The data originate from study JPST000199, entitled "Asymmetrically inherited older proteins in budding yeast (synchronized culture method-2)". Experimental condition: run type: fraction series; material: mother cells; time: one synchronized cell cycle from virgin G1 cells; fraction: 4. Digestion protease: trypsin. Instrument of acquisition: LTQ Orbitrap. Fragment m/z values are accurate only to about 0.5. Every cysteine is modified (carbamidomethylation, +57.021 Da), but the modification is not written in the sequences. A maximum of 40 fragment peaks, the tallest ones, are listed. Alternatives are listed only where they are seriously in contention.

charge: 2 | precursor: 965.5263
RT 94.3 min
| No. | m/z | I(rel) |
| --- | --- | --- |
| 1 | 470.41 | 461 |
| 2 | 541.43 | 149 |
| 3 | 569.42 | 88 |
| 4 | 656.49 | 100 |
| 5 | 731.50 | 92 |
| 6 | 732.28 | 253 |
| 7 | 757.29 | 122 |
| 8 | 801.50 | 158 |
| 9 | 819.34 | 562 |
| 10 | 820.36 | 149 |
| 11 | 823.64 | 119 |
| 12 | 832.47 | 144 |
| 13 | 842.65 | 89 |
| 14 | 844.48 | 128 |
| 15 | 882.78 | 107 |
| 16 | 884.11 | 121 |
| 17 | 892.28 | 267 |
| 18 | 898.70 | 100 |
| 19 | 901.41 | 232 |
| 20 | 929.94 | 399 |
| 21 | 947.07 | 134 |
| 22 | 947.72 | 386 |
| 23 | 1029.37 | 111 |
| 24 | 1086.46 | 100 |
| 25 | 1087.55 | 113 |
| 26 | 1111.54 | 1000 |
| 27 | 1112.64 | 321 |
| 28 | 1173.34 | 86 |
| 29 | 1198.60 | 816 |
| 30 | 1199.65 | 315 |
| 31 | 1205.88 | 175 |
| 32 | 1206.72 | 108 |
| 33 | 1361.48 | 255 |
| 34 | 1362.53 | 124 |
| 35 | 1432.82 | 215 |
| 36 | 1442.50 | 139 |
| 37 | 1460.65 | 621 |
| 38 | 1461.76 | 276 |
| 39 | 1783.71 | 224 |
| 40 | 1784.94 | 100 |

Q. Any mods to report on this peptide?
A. No, none.

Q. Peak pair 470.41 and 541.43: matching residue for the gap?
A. That is a gap of 71.02, so it matches alanine (A) (residue mass 71.04).

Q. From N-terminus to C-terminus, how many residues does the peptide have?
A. Residues: 19.

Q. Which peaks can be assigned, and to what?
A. y_11+ (1111.54); y_12+ (1198.60); b_15+ (1460.65); b_8+ (819.34); y_4+ (470.41); y_11+ isotope (1112.64); y_12+ isotope (1199.65); b_15+ isotope (1461.76); y_13+ (1361.48); b_7+ (732.28); y_9+ (901.41); b_18+ (1783.71); y_14+ (1432.82); b_8-H2O+ (801.50); b_8+ isotope (820.36); y_5+ (541.43); b_15-H2O+ (1442.50); y_8+ (844.48); y_13+ isotope (1362.53); y_7+ (757.29); b_10+ (1029.37); b_11+ (1086.46); y_6+ (656.49); b_6+ (569.42); b_12+ (1173.34)

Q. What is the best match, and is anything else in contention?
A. {"GIVVEAYSPLGSTDAPLLK": "almost certain"}